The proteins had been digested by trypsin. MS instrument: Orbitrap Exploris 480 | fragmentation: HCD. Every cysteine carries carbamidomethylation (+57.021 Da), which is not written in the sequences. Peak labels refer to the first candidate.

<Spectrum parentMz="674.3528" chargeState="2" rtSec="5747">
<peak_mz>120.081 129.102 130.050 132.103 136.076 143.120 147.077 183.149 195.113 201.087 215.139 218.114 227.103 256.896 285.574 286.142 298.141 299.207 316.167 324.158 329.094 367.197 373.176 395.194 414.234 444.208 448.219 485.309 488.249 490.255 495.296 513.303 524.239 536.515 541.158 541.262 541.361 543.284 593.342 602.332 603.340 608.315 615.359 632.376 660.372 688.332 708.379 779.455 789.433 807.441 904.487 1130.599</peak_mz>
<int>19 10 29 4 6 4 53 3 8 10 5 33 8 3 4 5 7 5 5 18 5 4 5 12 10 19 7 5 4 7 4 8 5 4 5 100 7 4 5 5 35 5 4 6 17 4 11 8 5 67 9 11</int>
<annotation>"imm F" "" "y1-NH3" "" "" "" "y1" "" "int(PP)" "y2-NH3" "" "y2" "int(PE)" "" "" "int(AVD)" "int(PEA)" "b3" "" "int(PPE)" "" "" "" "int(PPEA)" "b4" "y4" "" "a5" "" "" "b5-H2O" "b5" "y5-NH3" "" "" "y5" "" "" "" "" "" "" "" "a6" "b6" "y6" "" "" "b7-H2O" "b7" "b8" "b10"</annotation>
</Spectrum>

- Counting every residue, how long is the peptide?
  Peptide length = 12 residues.

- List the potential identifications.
  KAVDVFFPPEAQ - 99%

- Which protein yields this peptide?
  Clathrin heavy chain (cltca, A0A286YAZ4), residues 246 to 257 (shared; other genes: 2).

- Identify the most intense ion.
  The peak at m/z 541.262 is the ion y5, which here means the last 5 residues (PPEAQ), charge 1+.

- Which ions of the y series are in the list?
  y1, y2, y4, y5 and y6.

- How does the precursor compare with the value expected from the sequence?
  The deviation from the calculated m/z of 674.3508 is +3.0 ppm.